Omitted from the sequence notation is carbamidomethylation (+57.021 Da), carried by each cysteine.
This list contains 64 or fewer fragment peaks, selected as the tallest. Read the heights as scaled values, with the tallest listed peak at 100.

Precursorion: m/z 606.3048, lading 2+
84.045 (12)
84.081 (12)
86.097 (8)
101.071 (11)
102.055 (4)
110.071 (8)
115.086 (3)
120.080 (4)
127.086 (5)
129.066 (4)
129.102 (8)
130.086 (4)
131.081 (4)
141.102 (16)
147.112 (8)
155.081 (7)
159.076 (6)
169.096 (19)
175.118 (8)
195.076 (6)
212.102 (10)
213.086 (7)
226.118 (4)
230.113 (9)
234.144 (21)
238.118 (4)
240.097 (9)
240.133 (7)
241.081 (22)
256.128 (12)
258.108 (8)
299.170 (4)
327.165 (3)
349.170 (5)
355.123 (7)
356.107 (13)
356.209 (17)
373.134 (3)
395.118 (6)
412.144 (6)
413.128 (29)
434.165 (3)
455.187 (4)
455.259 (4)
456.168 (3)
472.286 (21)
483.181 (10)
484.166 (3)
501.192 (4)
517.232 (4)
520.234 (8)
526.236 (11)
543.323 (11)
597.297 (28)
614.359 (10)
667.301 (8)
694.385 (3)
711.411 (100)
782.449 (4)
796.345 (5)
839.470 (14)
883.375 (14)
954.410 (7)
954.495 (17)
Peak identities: 175.118 is y1 +R; 472.286 is y4 +PIS; 543.323 is y5 +A; 614.359 is y6 +A; 711.411 is y7 +P; 356.209 is y7++; 782.449 is y8 +A; 839.470 is y9 +G; 954.495 is y10 +D; 258.108 is b2 +QE; 373.134 is b3 +D; 501.192 is b5 +GA; 455.259 is y4-NH3; 299.170 is y6-NH3++; 694.385 is y7-NH3; 240.097 is b2-H2O; 241.081 is b2-NH3; 355.123 is b3-H2O; 356.107 is b3-NH3; 412.144 is b4-H2O; 413.128 is b4-NH3; 483.181 is b5-H2O; 484.166 is b5-NH3; 101.071 is a1; 230.113 is a2; 597.297 is prec-H2O++; 129.066 is internal GA; 141.102 is internal AP-CO; 169.096 is internal AP; 226.118 is internal GAP; 240.133 is internal APA; 84.045 is immonium E-H2O; 86.097 is immonium L/I; 102.055 is immonium E
Interpretation: QEDGAPAAPISR, confident, 99%
Calculated monoisotopic mass: 1210.5942 Da
Error: +0.7 ppm
Explained intensity: 68%
Bonds covered: 8 of 11
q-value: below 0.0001
From protein: Vasodilator-stimulated phosphoprotein (vaspb, A0A671V2Q8)
Neutral mass: 1210.595 Da
Residues the ladder does not order: Q1-E2, P9-S11

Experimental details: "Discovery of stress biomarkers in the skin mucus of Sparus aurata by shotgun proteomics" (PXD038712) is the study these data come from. Sampled organism(s): Sparus aurata. Recorded for this sample: material: skin mucus; treatment: hypoxia. Proteolysis: trypsin. Instrument = Q Exactive.